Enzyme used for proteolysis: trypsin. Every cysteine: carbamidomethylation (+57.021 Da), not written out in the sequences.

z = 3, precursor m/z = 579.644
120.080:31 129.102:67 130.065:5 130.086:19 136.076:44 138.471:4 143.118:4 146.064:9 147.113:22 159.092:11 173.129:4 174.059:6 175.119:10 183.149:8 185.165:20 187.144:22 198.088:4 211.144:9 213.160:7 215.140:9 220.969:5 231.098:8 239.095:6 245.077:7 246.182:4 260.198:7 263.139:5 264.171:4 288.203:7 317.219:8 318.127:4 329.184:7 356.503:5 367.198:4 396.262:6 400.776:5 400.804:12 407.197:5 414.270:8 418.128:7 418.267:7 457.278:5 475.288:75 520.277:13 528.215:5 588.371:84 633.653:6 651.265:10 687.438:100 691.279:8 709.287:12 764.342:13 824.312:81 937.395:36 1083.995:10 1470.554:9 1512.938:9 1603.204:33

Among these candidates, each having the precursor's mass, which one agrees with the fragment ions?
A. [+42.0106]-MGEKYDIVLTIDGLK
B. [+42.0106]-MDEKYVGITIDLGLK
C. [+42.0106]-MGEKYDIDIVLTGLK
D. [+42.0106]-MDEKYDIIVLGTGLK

D ([+42.0106]-MDEKYDIIVLGTGLK). For the b and y ions, the match counts are 4 for A, 6 for B, 5 for C and 12 for D.

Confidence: 0.99
Fragment assignments: 687.44: y_7+ | 588.37: y_6+ | 824.31: b_6+ | 475.29: y_5+ | 129.10: y_1-H2O+ | 136.08: imm(Y) | 937.40: b_7+ | 147.11: y_1+ | 185.17: internal IV-CO | 130.09: y_1-NH3+ | 520.28: internal KYDI | 709.29: b_5+ | 146.06: a_1+ | 317.22: y_3+ | 691.28: b_5-H2O+ | 245.08: internal DE | 418.13: b_3+ | 260.20: y_2+ | 213.16: internal IV | 329.18: internal LGTG | 418.27: y_4+ | 174.06: b_1+ | 457.28: y_5-H2O+ | 528.22: b_4-H2O+